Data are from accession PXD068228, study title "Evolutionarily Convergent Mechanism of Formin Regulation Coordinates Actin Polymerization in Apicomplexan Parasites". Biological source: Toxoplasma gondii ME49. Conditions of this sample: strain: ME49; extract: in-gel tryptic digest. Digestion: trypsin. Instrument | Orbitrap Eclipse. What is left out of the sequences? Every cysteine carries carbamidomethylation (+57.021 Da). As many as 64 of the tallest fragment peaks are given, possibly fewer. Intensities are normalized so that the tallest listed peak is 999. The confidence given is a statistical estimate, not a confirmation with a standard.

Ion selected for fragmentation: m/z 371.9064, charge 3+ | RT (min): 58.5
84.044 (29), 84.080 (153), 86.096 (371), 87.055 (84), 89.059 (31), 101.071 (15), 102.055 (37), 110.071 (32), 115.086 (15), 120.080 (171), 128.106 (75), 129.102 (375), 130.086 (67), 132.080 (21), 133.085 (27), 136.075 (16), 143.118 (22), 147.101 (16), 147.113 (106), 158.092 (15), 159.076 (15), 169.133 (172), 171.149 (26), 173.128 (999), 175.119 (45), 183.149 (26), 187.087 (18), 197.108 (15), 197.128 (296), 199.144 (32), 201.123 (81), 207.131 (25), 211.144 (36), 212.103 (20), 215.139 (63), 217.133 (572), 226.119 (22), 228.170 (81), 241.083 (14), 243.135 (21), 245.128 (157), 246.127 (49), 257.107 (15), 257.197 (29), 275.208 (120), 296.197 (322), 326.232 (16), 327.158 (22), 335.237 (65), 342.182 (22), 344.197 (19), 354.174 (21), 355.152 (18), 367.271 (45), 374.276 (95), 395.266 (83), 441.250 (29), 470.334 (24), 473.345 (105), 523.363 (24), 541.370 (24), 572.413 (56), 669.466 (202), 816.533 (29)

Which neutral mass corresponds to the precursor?
1112.697 Da, obtained as 3 × (m/z − 1.00728).

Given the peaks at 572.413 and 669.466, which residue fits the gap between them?
The separation is 97.053, consistent with proline (P) at residue mass 97.053.

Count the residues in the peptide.
It contains 10 residues.

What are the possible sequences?
SLPFPVVVKK
Match probability: 99%

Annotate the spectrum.
- 84.080: immonium K-NH3
- 86.096: immonium L/I
- 120.080: immonium F
- 129.102: y1-H2O
- 130.086: y1-NH3
- 147.113: y1
- 169.133: int. PV-CO
- 171.149: int. VV-CO
- 173.128: a2
- 183.149: int. LP-CO
- 197.128: int. PV
- 199.144: int. VV
- 201.123: b2
- 211.144: int. LP
- 217.133: int. PF-CO
- 228.170: int. VK
- 245.128: int. PF
- 257.197: y2-H2O
- 275.208: y2
- 296.197: int. PVV
- 335.237: y6^2+
- 342.182: int. PFP
- 344.197: int. FPV
- 374.276: y3
- 395.266: int. PVVV
- 441.250: int. PFPV
- 473.345: y4
- 523.363: int. PVVVK
- 572.413: y5
- 669.466: y6
- 816.533: y7

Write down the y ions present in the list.
y1, y2, y3, y4, y5, y6 and y7.

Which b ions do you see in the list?
b2.

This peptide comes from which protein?
Transmembrane protein (TGME49_259040, S8GLI1), residues 124 to 133.